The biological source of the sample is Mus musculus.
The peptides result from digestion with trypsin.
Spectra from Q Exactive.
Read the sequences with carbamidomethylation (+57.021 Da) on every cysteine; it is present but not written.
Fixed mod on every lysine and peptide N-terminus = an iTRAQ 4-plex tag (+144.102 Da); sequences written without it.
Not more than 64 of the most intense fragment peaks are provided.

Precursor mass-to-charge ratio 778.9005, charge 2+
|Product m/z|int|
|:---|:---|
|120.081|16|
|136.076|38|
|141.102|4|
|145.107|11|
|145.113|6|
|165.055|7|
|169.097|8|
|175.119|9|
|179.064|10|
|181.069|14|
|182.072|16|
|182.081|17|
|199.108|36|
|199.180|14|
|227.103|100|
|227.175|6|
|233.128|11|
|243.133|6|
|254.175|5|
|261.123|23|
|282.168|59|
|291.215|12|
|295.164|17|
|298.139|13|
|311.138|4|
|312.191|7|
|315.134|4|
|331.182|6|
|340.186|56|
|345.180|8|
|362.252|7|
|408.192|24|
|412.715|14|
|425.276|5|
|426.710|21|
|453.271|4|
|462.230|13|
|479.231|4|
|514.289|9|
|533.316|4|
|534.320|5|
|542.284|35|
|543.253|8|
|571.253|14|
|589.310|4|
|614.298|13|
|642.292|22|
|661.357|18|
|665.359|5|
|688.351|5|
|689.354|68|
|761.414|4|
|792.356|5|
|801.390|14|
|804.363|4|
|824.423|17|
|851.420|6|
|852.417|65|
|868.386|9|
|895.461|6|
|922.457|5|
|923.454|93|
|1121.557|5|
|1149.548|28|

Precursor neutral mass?
Neutral mass = 2 × (m/z − 1.00728) = 1555.786 Da.

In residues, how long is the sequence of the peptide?
Peptide length = 11 residues.

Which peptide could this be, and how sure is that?
HPYFYAPELLY, 99%

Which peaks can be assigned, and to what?
120.081 immonium F, 136.076 immonium Y, 141.102 internal AP-28, 169.097 internal AP, 182.081 y1, 199.108 internal PE-28, 199.180 internal LL-28, 227.103 internal PE, 227.175 internal LL, 233.128 internal PY-28, 243.133 internal EL, 254.175 a1, 261.123 internal PY, 282.168 b1, 295.164 y2, 298.139 internal APE, 311.138 internal YF, 340.186 internal PEL, 408.192 internal PYF, 426.710 b5(2+), 453.271 internal PELL, 462.230 b6(2+), 479.231 internal FYAP, 514.289 a3, 542.284 b3, 571.253 internal PYFY, 642.292 internal PYFYA, 661.357 a4, 689.354 b4, 824.423 a5, 852.417 b5, 895.461 a6, 923.454 b6, 1121.557 a8, 1149.548 b8

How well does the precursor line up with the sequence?
Expected m/z 778.8989; deviation +2.0 ppm.